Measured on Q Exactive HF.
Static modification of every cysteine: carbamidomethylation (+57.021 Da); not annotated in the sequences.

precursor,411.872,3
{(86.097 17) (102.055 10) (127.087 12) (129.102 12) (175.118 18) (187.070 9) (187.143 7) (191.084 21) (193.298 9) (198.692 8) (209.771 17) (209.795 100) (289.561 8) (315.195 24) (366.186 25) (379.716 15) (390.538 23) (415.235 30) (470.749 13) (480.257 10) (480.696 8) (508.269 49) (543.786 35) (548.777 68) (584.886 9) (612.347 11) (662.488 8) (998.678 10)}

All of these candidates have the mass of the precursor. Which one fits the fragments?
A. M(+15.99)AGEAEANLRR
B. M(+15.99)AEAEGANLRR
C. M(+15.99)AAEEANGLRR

(A)
The b and y ion matches total 6 for A, 4 for B and 3 for C.

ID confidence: 0.99
Fragment ions: 508.269 y9++, 543.786 y10++, 415.235 y7++, 315.195 y5++, 390.538 parent-CH4SO+++, 191.084 a2+, 175.118 y1+, 86.097 Imm-L/I, 379.716 y6++, 470.749 y8-H2O++, 102.055 Imm-E